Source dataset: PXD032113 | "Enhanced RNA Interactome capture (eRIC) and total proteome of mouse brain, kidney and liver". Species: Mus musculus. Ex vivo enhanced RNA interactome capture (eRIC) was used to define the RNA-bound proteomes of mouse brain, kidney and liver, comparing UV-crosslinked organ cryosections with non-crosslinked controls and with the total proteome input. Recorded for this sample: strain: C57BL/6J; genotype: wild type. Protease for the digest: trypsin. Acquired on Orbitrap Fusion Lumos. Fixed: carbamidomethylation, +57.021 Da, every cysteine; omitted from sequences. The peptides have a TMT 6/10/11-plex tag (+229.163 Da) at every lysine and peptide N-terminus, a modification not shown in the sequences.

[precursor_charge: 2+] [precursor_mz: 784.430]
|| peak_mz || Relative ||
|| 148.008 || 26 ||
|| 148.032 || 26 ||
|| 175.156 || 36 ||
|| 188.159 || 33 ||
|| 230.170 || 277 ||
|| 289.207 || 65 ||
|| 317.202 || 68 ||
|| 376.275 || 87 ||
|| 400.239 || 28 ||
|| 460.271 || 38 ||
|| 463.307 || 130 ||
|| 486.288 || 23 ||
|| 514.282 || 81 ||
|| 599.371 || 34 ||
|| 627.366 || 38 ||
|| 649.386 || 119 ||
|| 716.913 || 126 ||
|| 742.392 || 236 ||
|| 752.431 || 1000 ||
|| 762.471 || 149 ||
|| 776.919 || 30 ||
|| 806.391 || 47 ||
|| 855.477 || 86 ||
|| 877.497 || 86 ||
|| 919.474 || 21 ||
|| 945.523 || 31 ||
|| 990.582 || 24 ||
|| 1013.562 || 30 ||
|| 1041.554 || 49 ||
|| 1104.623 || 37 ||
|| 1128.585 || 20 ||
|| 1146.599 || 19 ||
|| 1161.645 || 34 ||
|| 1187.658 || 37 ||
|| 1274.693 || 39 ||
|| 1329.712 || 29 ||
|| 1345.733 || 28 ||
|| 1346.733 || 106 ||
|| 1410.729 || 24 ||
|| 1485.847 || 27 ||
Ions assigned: 230.170 [tag ion] | 289.207 [a1] | 317.202 [b1] | 376.275 [y1] | 400.239 [b2-CH4SO] | 463.307 [y2] | 514.282 [b3-CH4SO] | 627.366 [b4-CH4SO] | 649.386 [y3] | 742.392 [b5-CH4SO] | 752.431 [p-CH4SO(2+)] | 762.471 [y4] | 806.391 [b5] | 855.477 [b6-CH4SO] | 877.497 [y5] | 919.474 [b6] | 990.582 [y6] | 1041.554 [b7-CH4SO] | 1104.623 [y7] | 1128.585 [b8-CH4SO] | 1187.658 [y8-CH4SO]
Call: SM(+15.99)NIDLWSK
Probability correct: 0.99
Protein: Leucine-rich PPR motif-containing protein, mitochondrial (Lrpprc, Q6PB66)
Position in protein: 550-558